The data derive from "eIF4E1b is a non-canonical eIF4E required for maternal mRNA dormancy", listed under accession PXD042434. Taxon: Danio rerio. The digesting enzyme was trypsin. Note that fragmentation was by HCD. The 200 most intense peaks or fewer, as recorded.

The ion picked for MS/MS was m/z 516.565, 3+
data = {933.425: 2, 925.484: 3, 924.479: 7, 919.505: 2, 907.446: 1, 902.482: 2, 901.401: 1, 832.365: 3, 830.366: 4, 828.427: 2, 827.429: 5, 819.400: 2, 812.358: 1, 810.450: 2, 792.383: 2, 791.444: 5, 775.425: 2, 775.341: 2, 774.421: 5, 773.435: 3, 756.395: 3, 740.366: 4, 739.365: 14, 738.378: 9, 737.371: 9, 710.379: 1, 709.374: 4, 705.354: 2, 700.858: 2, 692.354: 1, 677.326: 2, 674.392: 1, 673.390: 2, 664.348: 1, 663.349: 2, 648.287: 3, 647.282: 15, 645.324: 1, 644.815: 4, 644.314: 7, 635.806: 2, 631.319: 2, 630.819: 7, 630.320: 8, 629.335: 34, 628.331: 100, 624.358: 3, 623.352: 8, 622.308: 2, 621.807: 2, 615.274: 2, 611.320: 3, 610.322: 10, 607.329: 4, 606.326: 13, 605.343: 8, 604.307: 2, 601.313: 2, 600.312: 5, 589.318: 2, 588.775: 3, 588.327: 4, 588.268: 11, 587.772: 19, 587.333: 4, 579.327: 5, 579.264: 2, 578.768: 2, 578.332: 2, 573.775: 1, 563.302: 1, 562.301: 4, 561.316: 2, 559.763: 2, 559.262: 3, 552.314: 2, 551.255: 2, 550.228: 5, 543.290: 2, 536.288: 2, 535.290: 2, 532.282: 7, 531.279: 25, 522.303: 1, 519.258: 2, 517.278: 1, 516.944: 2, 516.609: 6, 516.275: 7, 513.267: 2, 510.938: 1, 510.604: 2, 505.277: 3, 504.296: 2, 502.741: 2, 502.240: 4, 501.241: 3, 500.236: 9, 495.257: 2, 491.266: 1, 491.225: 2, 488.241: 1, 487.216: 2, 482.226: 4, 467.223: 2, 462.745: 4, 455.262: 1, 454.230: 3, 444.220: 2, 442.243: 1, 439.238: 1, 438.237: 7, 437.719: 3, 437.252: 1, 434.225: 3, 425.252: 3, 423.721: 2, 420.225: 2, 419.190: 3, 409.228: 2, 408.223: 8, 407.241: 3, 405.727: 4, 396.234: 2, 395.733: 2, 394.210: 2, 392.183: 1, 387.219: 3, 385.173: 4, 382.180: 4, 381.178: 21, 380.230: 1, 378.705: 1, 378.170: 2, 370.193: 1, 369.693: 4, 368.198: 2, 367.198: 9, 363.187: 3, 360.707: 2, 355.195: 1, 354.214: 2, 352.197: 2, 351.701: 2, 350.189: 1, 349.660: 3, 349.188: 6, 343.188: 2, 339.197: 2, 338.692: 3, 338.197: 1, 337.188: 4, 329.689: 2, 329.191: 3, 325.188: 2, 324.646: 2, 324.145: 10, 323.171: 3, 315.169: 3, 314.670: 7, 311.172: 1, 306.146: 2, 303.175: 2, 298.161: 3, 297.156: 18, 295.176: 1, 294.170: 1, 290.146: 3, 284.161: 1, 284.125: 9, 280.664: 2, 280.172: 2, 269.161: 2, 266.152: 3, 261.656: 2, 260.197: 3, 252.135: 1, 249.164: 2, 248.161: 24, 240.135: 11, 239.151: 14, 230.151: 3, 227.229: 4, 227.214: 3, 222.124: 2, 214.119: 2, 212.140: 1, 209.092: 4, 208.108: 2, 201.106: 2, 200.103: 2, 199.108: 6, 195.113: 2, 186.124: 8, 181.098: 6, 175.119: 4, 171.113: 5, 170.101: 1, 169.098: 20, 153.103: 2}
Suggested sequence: KGDGEQTGGAPMEDR
Confidence in the match: 90%
PTMs: none
Calculated monoisotopic mass: 1546.6682 Da
Matched intensity: 11%
Backbone bonds with an ion: 11 of 14
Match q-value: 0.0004
Stretches of unproven order: K1-G2, D3-E5
Labelled peaks: 169.098 b2-NH3, 170.101 b2-NH3 M+1, 175.119 y1, 186.124 b2, 284.125 b3-NH3, 290.146 y2, 324.145 y5²⁺, 324.646 y5²⁺ M+1, 349.660 b7-H2O²⁺, 378.170 b8-H2O²⁺, 419.190 y3, 487.216 b5, 550.228 y4, 615.274 b6, 647.282 y5, 648.287 y5 M+1, 775.341 y7, 812.358 b9-H2O, 830.366 b9, 832.365 y8, 901.401 b10
Probably mixed in: QKPAPTPAQPPADTK, charge 3, m/z 516.28; its peaks: 248.161 y2, 354.214 b3, 363.187 y3, 425.252 b4, 434.225 y4, 522.303 b5, 531.279 y5, 623.352 b6, 628.331 y6, 756.395 y7, 791.444 b8, 827.429 y8, 919.505 b9, 924.479 y9